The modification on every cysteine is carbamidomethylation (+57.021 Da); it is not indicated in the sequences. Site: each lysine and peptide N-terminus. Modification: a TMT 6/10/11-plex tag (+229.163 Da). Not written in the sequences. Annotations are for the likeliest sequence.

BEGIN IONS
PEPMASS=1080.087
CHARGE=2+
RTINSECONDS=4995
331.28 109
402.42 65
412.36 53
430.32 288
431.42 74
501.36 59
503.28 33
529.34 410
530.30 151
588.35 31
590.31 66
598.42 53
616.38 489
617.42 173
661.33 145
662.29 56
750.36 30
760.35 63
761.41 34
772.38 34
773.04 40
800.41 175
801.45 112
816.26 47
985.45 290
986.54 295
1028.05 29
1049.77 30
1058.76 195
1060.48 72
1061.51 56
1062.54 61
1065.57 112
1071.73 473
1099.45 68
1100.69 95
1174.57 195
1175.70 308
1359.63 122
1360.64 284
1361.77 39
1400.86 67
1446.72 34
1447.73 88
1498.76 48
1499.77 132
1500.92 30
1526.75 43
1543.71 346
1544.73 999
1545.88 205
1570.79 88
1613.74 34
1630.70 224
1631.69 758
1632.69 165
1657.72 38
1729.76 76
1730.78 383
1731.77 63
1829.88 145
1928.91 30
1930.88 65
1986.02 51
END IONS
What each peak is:
- 503.28: y5
- 590.31: y6 +S
- 661.33: y7 +A
- 760.35: y8 +V
- 985.45: y10 +PQ
- 1099.45: y11 +N
- 1359.63: y13 +PY
- 1446.72: y14 +S
- 1543.71: y15 +P
- 1630.70: y16 +S
- 1729.76: y17 +V
- 331.28: b1 +T
- 430.32: b2 +V
- 529.34: b3 +V
- 616.38: b4 +S
- 800.41: b6 +PS
- 1060.48: b8 +PY
- 1174.57: b9 +N
- 1498.76: b12 +PQV
- 1526.75: y15-NH3
- 1613.74: y16-NH3
- 412.36: b2-H2O
- 598.42: b4-H2O
- 501.36: a3
- 588.35: a4
- 431.42: b2 13C
- 530.30: b3 13C
- 617.42: b4 13C
- 662.29: y7 13C
- 761.41: y8 13C
- 801.45: b6 13C
- 1061.51: b8 13C
Peptide: TVVSPSPYNPQVASGTLGR
Est. probability: 99%
PTMs: only the fixed ones | Calculated monoisotopic mass: 2158.1585 Da | Explained intensity: 43% | Bond coverage: 12 of 18 | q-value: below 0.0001 | Precursor neutral mass: 2158.159 Da

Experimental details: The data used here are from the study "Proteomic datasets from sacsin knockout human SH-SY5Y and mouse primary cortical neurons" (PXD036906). Organism of origin: Mus musculus. Proteins were subjected to digestion with trypsin. Fragmentation = CID. Fragment tolerance: 0.5 m/z.